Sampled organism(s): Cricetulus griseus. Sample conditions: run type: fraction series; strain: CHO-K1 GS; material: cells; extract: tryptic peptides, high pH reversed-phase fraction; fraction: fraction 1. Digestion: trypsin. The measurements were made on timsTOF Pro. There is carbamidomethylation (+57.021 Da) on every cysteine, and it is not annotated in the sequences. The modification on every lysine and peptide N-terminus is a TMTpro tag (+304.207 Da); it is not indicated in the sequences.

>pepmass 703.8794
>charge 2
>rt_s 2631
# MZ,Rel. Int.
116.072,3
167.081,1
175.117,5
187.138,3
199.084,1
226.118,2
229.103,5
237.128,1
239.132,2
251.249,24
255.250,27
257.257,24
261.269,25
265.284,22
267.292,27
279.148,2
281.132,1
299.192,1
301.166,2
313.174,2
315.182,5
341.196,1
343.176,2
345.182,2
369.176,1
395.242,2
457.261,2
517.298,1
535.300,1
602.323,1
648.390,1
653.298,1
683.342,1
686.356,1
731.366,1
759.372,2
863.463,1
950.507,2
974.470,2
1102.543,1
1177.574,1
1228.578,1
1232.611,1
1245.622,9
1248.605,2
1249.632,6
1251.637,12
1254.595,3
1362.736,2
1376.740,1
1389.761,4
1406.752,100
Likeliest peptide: ETLSQSPQGR (confidence 70%)
Measured neutral mass: 1405.744 Da
Matched peaks:
- 1406.75: precursor
- 175.12: y1
- 759.37: y7
- 950.51: b6
- 343.18: y3-NH3
- 535.30: b2
- 863.46: b5
- 648.39: b3
- 517.30: b2-H2O